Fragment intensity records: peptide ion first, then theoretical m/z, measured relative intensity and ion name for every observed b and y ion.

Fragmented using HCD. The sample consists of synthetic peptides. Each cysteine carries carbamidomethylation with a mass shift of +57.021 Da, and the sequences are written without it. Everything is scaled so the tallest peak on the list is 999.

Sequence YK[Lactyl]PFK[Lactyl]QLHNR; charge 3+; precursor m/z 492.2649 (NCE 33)
175.119	349	y1
213.614	49	y3^2
289.162	394	y2
364.187	253	b2
426.221	497	y3
434.243	177	y6^2
507.778	323	y7^2
539.305	371	y4
556.304	999	y8^2
656.362	137	y9^2
667.363	643	y5
867.480	726	y6
1014.548	518	y7

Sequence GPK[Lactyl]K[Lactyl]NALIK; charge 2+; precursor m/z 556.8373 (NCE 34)
147.113	999	y1
155.081	245	b2
260.197	546	y2
335.182	54	b5^2
355.198	957	b3
370.701	230	b6^2
373.281	171	y3
444.318	177	y4
479.800	137	y7^2
528.327	843	y8^2
555.314	197	b4
558.361	395	y5
669.357	112	b5
740.394	273	b6
758.477	939	y6
853.478	212	b7
958.593	726	y7
966.562	61	b8

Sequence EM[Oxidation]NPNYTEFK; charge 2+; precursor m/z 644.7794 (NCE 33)
147.113	309	y1
277.085	235	b2
294.181	366	y2
391.128	47	b3
423.224	117	y3
449.719	192	y7^2
524.271	283	y4
687.335	278	y5
801.378	201	y6
898.430	999	y7
1012.473	409	y8

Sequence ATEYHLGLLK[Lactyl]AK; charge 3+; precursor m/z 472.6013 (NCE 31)
147.113	999	y1
173.092	95	b2
218.150	810	y2
418.266	113	y3
476.303	145	y8^2
531.350	59	y4
557.835	63	y9^2
622.356	74	y10^2
644.434	10	y5
672.880	46	y11^2
701.456	114	y6
814.540	217	y7
951.599	26	y8

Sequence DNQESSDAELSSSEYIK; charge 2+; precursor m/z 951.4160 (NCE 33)
147.113	418	y1
230.077	723	b2
260.197	362	y2
358.136	500	b3
423.260	442	y3
487.178	276	b4
552.303	237	y4
639.335	311	y5
726.367	476	y6
813.399	999	y7
926.483	651	y8
1055.526	344	y9
1126.563	395	y10
1241.590	255	y11
1328.622	408	y12
1415.654	563	y13
1544.696	165	y14

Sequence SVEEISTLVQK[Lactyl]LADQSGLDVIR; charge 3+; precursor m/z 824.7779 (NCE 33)
175.119	383	y1
187.108	415	b2
288.203	137	y2
316.150	235	b3
387.271	243	y3
444.251	19	y8^2
445.193	352	b4
502.298	184	y4
558.277	133	b5
615.382	94	y5
645.309	28	b6
672.404	451	y6
746.357	28	b7
759.436	600	y7
793.420	20	b14^2
807.446	73	y14^2
859.441	52	b8
887.495	364	y8
958.509	78	b9
1002.521	659	y9
1073.559	999	y10
1143.613	22	y20^2
1186.643	519	y11
1286.684	70	b11
1386.759	200	y12
1514.817	116	y13
1613.886	42	y14